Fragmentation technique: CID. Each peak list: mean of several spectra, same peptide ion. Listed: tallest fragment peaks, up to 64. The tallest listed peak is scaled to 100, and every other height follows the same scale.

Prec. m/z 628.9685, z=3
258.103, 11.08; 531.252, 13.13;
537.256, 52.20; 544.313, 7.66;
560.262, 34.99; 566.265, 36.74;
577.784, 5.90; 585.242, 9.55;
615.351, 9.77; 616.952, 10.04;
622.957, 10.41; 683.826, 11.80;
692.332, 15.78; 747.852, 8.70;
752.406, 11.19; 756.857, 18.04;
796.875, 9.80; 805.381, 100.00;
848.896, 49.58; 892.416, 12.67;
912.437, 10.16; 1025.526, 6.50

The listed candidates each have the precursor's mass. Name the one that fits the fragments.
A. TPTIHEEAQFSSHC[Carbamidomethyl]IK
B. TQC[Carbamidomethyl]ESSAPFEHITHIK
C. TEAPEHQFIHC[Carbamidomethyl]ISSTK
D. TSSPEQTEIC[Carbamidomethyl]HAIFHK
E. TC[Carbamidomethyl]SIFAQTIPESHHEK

D, which is TSSPEQTEIC[Carbamidomethyl]HAIFHK. b and y ion matches: 2 for A, 1 for B, 1 for C, 11 for D and 2 for E.

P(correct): 99%
Annotation:
258.103 b3-H2O
537.256 y13³⁺
544.313 y4
566.265 y14³⁺
577.784 y9²⁺
585.242 PEQTE internal
615.351 y5
622.957 p-H2O³⁺
683.826 y11-NH3²⁺
692.332 y11²⁺
747.852 y12-H2O²⁺
752.406 y6
756.857 y12²⁺
796.875 y13-NH3²⁺
805.381 y13²⁺
848.896 y14²⁺
892.416 y15²⁺
912.437 y7
1025.526 y8